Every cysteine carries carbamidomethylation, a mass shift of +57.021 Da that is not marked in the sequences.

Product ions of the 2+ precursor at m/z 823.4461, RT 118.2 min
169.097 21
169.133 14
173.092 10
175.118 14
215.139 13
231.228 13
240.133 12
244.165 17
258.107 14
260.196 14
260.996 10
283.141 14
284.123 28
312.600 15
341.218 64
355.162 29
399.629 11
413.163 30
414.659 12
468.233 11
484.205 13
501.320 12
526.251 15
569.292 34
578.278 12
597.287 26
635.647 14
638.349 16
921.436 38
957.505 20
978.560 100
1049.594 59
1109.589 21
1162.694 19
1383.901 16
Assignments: 244.165 = y2 +PK, 341.218 = y3 +P, 978.560 = y9, 1049.594 = y10 +A, 1162.694 = y11 +I, 169.097 = b2 +AP, 240.133 = b3 +A, 355.162 = b4 +D, 484.205 = b5 +E, 597.287 = b6 +I, 569.292 = a6, 284.123 = int(PAD), 413.163 = int(PADE), 526.251 = int(PADEI), 638.349 = int(PAIENL)
Proposed peptide: APADEIAPAIENLPPK
Match probability: 99%
Mods: none
Calculated monoisotopic mass: 1644.8723 Da
Error: +3.3 ppm
Backbone bonds with an ion: 8 of 15
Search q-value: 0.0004
Measured neutral mass: 1644.878 Da
Order taken from the database: A1-P2, P8-L13, P15-K16

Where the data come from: Organism of origin: Aquifex aeolicus. Recorded for this sample: strain: VF5; material: cells; medium: SME mineral medium with thiosulfate under H2/CO2; time: late exponential phase; extract: total protein extract (5% SDS), S-Trap digestion. Peptides were generated by digestion with trypsin. Mass spectrometer: Q Exactive. Fragmentation method: HCD.